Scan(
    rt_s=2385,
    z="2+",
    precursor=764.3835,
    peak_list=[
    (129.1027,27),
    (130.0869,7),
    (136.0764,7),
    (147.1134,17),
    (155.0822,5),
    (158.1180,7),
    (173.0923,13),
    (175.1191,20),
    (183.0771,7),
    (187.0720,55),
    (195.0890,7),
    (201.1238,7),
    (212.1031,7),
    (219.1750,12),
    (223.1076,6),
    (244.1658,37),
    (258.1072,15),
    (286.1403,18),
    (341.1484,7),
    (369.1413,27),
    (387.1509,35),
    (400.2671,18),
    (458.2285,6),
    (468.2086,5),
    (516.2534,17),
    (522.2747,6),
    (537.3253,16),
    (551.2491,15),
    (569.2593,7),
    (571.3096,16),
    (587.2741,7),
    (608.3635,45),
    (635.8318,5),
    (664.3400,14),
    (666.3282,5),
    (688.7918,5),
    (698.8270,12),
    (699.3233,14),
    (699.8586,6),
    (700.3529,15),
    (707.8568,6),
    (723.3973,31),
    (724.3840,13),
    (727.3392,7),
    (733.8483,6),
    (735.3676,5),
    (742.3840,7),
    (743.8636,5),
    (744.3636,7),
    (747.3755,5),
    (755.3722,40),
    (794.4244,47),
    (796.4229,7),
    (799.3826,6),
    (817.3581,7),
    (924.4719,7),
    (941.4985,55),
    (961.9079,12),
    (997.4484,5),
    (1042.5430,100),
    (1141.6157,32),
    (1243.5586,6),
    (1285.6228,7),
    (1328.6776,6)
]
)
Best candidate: Q[Deamidated]AGEVTFADAHRPK, probability 99%
Formula: C66H102N20O22
Bonds covered: 13 of 13
From protein: Serine/arginine-rich splicing factor 5 (SRSF5, Q13243)
Residues: 130-143
Annotation: y1-H2O at 129.1027, y1-NH3 at 130.0869, y1 at 147.1134, a2 at 173.0923, b2-H2O at 183.0771, internal-GE at 187.0720, internal-VT at 201.1238, y2 at 244.1658, b3 at 258.1072, internal-GEV at 286.1403, b4-H2O at 369.1413, b4 at 387.1509, y3 at 400.2671, b5-H2O at 468.2086, y4 at 537.3253, b6-H2O at 569.2593, y10^2 at 571.3096, b6 at 587.2741, y5 at 608.3635, y11^2 at 635.8318, y12^2 at 664.3400, y13^2 at 699.8586, y6 at 723.3973, precursor-H2O^2 at 755.3722, y7 at 794.4244, y8-NH3 at 924.4719, y8 at 941.4985, y9 at 1042.5430, y10 at 1141.6157

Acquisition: Material from Homo sapiens was analysed. Peptides were produced with trypsin as the protease. These are HCD spectra.